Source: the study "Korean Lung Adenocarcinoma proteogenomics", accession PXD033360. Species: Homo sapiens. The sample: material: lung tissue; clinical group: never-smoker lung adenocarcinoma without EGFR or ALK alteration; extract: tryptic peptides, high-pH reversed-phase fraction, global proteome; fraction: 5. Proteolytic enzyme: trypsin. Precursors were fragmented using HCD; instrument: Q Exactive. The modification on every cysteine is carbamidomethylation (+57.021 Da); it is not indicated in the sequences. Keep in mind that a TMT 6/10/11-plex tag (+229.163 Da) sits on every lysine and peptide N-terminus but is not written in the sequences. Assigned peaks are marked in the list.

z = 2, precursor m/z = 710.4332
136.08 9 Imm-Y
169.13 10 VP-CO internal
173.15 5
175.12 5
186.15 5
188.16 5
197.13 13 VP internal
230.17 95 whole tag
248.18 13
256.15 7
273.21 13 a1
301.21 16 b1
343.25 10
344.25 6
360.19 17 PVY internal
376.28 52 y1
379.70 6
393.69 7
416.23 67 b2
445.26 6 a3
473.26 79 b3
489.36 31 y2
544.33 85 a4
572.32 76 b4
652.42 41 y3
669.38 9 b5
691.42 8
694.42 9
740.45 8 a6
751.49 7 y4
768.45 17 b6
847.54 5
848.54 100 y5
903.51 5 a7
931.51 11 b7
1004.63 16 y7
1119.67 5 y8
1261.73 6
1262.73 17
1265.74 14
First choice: ADGVPVYLK
ID confidence: firm, 99%
Alternatives: none
Calculated monoisotopic mass: 1418.8539 Da | Error: -1.4 ppm | Intensity explained: 86% | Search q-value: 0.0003 | Taxon: Homo sapiens | Precursor neutral mass: 1418.852 Da | Residues whose order the peaks leave open: none